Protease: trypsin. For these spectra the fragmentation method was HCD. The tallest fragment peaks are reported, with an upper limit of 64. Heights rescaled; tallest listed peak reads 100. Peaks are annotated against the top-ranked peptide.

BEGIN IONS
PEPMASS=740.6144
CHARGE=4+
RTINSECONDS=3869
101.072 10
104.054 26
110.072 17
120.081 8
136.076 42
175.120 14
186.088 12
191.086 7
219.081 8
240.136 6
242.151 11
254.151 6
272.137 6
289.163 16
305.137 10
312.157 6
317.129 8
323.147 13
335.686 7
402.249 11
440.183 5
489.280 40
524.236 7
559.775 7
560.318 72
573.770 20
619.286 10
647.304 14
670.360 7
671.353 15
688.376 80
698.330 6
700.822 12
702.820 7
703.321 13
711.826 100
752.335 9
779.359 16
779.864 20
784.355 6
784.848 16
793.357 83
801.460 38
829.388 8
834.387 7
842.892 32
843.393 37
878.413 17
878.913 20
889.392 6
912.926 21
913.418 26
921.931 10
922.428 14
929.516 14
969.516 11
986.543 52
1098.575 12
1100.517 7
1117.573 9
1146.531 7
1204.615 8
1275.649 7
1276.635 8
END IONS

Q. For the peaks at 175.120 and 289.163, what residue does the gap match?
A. With a residue mass of 114.043, asparagine (N) matches the gap of 114.043.

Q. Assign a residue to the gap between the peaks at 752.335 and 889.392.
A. The two peaks differ by 137.057; this matches histidine (H), residue mass 137.059.

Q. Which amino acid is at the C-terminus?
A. Arginine, symbol R.

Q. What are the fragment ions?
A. 711.826 is b13^2+; 793.357 is b14^2+; 688.376 is y6; 560.318 is y5; 986.543 is y9; 136.076 is imm. Y; 489.280 is y4; 801.460 is y7; 843.393 is b15^2+ iso1; 842.892 is b15^2+; 913.418 is b17-17^2+; 104.054 is imm. M; 912.926 is b17-18^2+; 878.913 is b16^2+ iso1; 573.770 is b11^2+; 110.072 is imm. H; 878.413 is b16^2+; 289.163 is y2; 784.848 is b14-17^2+; 671.353 is y6-17; 647.304 is b12^2+; 922.428 is b17^2+ iso1; 929.516 is y8; 175.120 is y1; 323.147 is b3; 186.088 is b2; 969.516 is y9-17; 242.151 is internal-QL; 402.249 is y3; 101.072 is imm. Q; 921.931 is b17^2+; 305.137 is b3-18; 1117.573 is y10; 752.335 is b7; 1204.615 is y11; 317.129 is internal-MGQ; 120.081 is imm. F; 219.081 is internal-SM; 1275.649 is y12; 335.686 is y6-18^2+; 834.387 is b15-17^2+; 191.086 is internal-SM-28; 524.236 is b10^2+; 670.360 is y6-18; 1146.531 is b11; 702.820 is b13-18^2+; 889.392 is b8; 784.355 is b14-18^2+; 272.137 is y2-17; 440.183 is internal-FEY

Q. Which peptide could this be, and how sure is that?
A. NAHSENVHTGVFEYVASMGQLQASINR [0.99]

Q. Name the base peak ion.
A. The ion observed at m/z 711.826 is b13^2+. It represents the first 13 residues (NAHSENVHTGVFE), charge 2+.